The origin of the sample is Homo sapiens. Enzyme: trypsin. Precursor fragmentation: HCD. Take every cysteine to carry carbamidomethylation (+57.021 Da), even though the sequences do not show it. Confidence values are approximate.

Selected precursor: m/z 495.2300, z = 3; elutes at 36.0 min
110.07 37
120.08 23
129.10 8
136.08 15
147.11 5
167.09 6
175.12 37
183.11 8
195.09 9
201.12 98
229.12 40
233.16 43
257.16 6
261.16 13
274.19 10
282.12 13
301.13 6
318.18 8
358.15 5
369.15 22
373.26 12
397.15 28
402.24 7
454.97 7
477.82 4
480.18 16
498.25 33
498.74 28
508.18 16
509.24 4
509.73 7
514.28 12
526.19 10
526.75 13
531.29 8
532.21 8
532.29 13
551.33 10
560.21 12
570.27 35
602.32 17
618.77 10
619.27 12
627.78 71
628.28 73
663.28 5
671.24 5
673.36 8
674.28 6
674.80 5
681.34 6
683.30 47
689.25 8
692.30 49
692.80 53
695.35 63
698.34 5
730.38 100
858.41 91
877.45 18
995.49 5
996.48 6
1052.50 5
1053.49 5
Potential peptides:
* VEDSGHYYCVVR [90%]
PTMs: only the fixed ones | Elemental formula: C64H94N18O21S | Theoretical neutral mass: 1482.6562 Da | Mass error: +8.1 ppm | Source protein: Interleukin-1 receptor type 1 (IL1R1, P14778) | Position in protein: 88-99
Ion assignments:
110.07 37 imm. H
120.08 23 none
129.10 8 none
136.08 15 imm. Y
147.11 5 none
167.09 6 none
175.12 37 y1
183.11 8 none
195.09 9 none
201.12 98 a2
229.12 40 b2
233.16 43 none
257.16 6 y2-NH3
261.16 13 none
274.19 10 y2
282.12 13 int SGH
301.13 6 none
318.18 8 none
358.15 5 int GHY
369.15 22 none
373.26 12 y3
397.15 28 int DSGH
402.24 7 none
454.97 7 none
477.82 4 none
480.18 16 none
498.25 33 none
498.74 28 y7++
508.18 16 none
509.24 4 none
509.73 7 none
514.28 12 none
526.19 10 none
526.75 13 none
531.29 8 none
532.21 8 none
532.29 13 none
551.33 10 none
560.21 12 none
570.27 35 none
602.32 17 none
618.77 10 none
619.27 12 y10-H2O++
627.78 71 none
628.28 73 y10++
663.28 5 none
671.24 5 none
673.36 8 none
674.28 6 none
674.80 5 none
681.34 6 none
683.30 47 none
689.25 8 none
692.30 49 none
692.80 53 y11++
695.35 63 none
698.34 5 none
730.38 100 none
858.41 91 none
877.45 18 none
995.49 5 none
996.48 6 y7
1052.50 5 none
1053.49 5 y8